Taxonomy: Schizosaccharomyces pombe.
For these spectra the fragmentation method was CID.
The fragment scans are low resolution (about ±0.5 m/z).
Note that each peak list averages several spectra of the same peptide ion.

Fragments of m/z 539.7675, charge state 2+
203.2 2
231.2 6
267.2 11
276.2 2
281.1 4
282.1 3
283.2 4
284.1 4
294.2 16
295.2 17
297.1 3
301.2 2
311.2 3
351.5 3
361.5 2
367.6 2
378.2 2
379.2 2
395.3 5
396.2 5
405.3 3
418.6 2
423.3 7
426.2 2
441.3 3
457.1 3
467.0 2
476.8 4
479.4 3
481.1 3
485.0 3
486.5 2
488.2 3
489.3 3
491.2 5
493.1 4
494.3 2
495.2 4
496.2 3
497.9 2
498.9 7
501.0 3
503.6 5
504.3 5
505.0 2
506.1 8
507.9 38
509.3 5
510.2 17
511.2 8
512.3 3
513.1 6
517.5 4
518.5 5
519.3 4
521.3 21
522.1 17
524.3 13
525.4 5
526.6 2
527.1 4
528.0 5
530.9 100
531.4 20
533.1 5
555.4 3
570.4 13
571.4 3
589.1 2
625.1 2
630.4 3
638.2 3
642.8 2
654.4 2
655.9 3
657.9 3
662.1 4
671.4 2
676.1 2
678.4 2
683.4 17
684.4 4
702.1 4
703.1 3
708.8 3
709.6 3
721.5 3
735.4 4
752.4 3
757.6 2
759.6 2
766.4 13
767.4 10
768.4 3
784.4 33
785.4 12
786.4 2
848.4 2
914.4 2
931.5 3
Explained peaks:
ion	m/z
y2	294.2
y3	423.3
y4	570.4
y5	683.4
y6	784.4
y7	931.5
b2	295.2
b4	509.3
b6	785.4
y2-H2O	276.2
y3-H2O	405.3
y6-H2O	766.4
b3-H2O	378.2
a2	267.2
parent-H2O 2+	530.9
y4 isotope	571.4
y5 isotope	684.4
b6 isotope	786.4
Plausible peptides: {"M(ox)FTLFEFK": "confident, 99%"}
Mods: oxidation on M1
Formula: C53H75N9O13S
Calculated monoisotopic mass: 1077.5205 Da
Matched intensity: 40%
Bond coverage: 6 of 7
Organism: Schizosaccharomyces pombe
Residues the ladder does not order: F7-K8